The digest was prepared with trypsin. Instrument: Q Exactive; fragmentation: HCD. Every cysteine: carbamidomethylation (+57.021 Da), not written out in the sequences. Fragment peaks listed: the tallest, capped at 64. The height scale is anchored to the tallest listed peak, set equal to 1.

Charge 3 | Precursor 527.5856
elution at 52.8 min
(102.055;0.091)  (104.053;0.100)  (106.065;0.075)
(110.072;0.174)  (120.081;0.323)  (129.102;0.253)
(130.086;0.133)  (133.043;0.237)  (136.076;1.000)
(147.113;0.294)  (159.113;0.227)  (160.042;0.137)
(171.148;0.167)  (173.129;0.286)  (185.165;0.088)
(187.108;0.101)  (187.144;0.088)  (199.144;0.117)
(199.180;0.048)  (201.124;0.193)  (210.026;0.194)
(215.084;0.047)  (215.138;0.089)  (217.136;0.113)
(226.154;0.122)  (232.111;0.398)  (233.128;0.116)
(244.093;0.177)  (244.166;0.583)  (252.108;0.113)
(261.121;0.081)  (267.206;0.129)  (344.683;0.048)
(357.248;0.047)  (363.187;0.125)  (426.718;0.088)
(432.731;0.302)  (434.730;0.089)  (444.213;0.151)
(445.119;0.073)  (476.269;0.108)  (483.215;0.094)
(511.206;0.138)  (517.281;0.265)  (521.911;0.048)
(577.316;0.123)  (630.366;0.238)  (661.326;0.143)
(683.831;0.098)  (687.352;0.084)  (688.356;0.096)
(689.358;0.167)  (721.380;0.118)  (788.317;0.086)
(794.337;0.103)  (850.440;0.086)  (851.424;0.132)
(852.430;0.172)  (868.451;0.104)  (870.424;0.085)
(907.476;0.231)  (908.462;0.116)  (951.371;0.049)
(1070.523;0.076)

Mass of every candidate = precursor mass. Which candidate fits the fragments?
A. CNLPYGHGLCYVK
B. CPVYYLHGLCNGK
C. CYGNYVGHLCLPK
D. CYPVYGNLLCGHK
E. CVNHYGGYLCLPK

Answer: E

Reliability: high, 99%
Fragment annotation:
136.08: imm Y
244.17: y(2)
232.11: a(2)
147.11: y(1)
517.28: y(4)
129.10: y(1)-H2O
630.37: y(5)
133.04: a(1)
907.48: y(8)
110.07: imm H
661.33: y(11)(2+)
511.21: b(4)
130.09: y(1)-NH3
226.15: y(2)-H2O
252.11: int. NH
483.22: a(4)
850.44: y(7)
788.32: b(7)
1070.52: y(9)
951.37: b(8)
521.91: precursor-NH3(3+)
357.25: y(3)